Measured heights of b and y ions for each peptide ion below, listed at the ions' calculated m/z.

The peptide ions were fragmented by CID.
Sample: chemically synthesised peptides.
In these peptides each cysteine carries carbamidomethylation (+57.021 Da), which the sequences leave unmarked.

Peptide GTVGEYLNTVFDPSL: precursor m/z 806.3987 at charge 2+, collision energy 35
258.1448 61 "b3"
315.1663 122 "b4"
316.1867 8003 "y3"
431.2137 7783 "y4"
444.2089 1812 "b5"
578.2820 8584 "y5"
607.2722 1671 "b6"
677.3505 6206 "y6"
720.3563 4395 "b7"
778.3981 7300 "y7"
834.3992 2078 "b8"
892.4411 7124 "y8"
935.4469 3699 "b9"
1005.5251 3333 "y9"
1034.5153 8843 "b10"
1168.5885 5566 "y10"
1181.5837 10000 "b11"
1296.6107 9507 "b12"
1297.6311 6646 "y11"
1354.6525 1261 "y12"
1393.6635 190 "b13"
1453.7209 24 "y13"
1480.6954 348 "b14"
1554.7687 12 "y14"

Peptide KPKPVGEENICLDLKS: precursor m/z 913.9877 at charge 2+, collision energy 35
347.2289 1055 "y3"
354.2500 552 "b3"
433.2425 31 "b8++"
451.3027 63 "b4"
462.2558 487 "y4"
481.7524 30 "y8++"
490.2640 21 "b9++"
546.2737 14 "y9++"
546.8060 125 "b10++"
550.3712 286 "b5"
575.3399 423 "y5"
607.3926 200 "b6"
610.7950 150 "y10++"
626.8214 467 "b11++"
639.3057 133 "y11++"
683.3634 623 "b12++"
735.3705 1029 "y6"
736.4352 1024 "b7"
737.3663 909 "y13++"
740.8768 4883 "b13++"
797.4189 10000 "b14++"
801.4138 8965 "y14++"
848.4546 400 "y7"
849.9402 2185 "y15++"
861.4664 9561 "b15++"
865.4778 750 "b8"
962.4976 726 "y8"
979.5208 440 "b9"
1091.5402 748 "y9"
1092.6047 2209 "b10"
1220.5828 193 "y10"
1252.6354 670 "b11"
1277.6042 1030 "y11"
1365.7195 1780 "b12"
1376.6726 110 "y12"
1473.7253 4133 "y13"
1480.7465 5498 "b13"
1593.8304 2440 "b14"
1601.8203 703 "y14"
1698.8730 72 "y15"

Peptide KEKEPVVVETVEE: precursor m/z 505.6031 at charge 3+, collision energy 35
148.0604 469 "y1"
258.1448 42 "b2"
277.1030 825 "y2"
356.2054 40 "b6++"
376.1714 82 "y3"
386.2398 19 "b3"
455.2738 190 "b8++"
477.2191 101 "y4"
515.2824 37 "b4"
519.7951 128 "b9++"
570.3190 614 "b10++"
606.2617 154 "y5"
619.8531 4482 "b11++"
629.3323 29 "y11++"
684.3745 10000 "b12++"
693.8536 163 "y12++"
705.3301 25 "y6"
711.4036 42 "b6"
804.3986 11 "y7"
810.4720 49 "b7"
903.4670 1 "y8"
909.5404 41 "b8"
1038.5830 8 "b9"
1139.6306 8 "b10"
1238.6991 1 "b11"

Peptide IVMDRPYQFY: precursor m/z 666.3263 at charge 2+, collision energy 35
213.1598 742 "b2"
308.1678 8 "b5++"
329.1496 3162 "y2"
344.2002 141 "b3"
356.6942 33 "b6++"
437.2163 107 "y6++"
438.2258 197 "b7++"
457.2082 380 "y3"
459.2272 258 "b4"
502.2551 1141 "b8++"
560.2501 1060 "y8++"
575.7893 10000 "b9++"
609.7842 273 "y9++"
615.3283 2181 "b5"
620.2715 125 "y4"
712.3810 73 "b6"
717.3243 1611 "y5"
873.4254 507 "y6"
875.4444 1161 "b7"
988.4523 880 "y7"
1003.5030 5610 "b8"
1119.4928 3979 "y8"
1150.5714 1107 "b9"
1218.5612 168 "y9"

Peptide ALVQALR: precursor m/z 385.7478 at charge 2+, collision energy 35
175.1190 1875 "y1"
185.1284 4895 "b2"
244.1530 86 "y4++"
284.1969 2520 "b3"
288.2030 1001 "y2"
293.6872 7920 "y5++"
350.2292 797 "y6++"
359.2401 2520 "y3"
412.2554 596 "b4"
483.2926 541 "b5"
487.2987 6553 "y4"
586.3671 10000 "y5"
596.3766 825 "b6"
699.4512 84 "y6"

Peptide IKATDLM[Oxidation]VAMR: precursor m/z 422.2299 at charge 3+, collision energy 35
157.1153 459 "b3++"
175.1190 1631 "y1"
189.1019 445 "y3++"
238.6361 894 "y4++"
242.1863 1718 "b2"
265.1526 6445 "b5++"
306.1594 2157 "y2"
312.1538 3538 "y5++"
313.2234 734 "b3"
321.6947 1141 "b6++"
368.6959 3496 "y6++"
377.1966 7627 "y3"
395.2124 6489 "b7++"
426.2093 56 "y7++"
444.7466 1948 "b8++"
476.2650 10000 "y4"
480.2652 1174 "b9++"
512.2517 1489 "y9++"
529.2980 3967 "b5"
576.2992 1483 "y10++"
623.3004 1007 "y5"
642.3821 2146 "b6"
736.3844 73 "y6"
789.4175 1002 "b7"
888.4859 195 "b8"
959.5230 62 "b9"

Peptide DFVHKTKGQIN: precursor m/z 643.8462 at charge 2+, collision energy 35
246.1448 391 "y2"
263.1026 2321 "b2"
280.1635 55 "y5++"
314.1661 147 "b5++"
330.6874 96 "y6++"
362.1711 619 "b3"
374.2034 537 "y3"
394.7349 111 "y7++"
428.7374 331 "b7++"
431.2249 373 "y4"
457.2481 280 "b8++"
463.2643 7378 "y8++"
499.2299 3267 "b4"
512.7985 2590 "y9++"
521.2775 1954 "b9++"
559.3198 1587 "y5"
577.8195 10000 "b10++"
586.3328 4680 "y10++"
627.3250 8652 "b5"
660.3675 3730 "y6"
728.3726 1577 "b6"
788.4625 5464 "y7"
856.4676 1862 "b7"
913.4890 554 "b8"
925.5214 3999 "y8"
1024.5898 558 "y9"
1041.5476 949 "b9"
1154.6317 210 "b10"
1171.6582 38 "y10"

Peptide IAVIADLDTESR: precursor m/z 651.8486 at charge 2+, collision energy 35
185.1284 284 "b2"
262.1510 848 "y2"
284.1969 2913 "b3"
391.1936 706 "y3"
397.2809 1915 "b4"
418.1932 49 "y7++"
468.3181 2009 "b5"
492.2412 1449 "y4"
510.2538 432 "y9++"
559.7880 3721 "y10++"
583.3450 1589 "b6"
595.3066 274 "y11++"
607.2682 3970 "y5"
696.4291 1967 "b7"
720.3522 2021 "y6"
811.4560 1166 "b8"
835.3792 7432 "y7"
906.4163 10000 "y8"
912.5037 500 "b9"
1019.5004 5474 "y9"
1041.5463 775 "b10"
1118.5688 1913 "y10"
1128.5782 213 "b11"
1189.6060 239 "y11"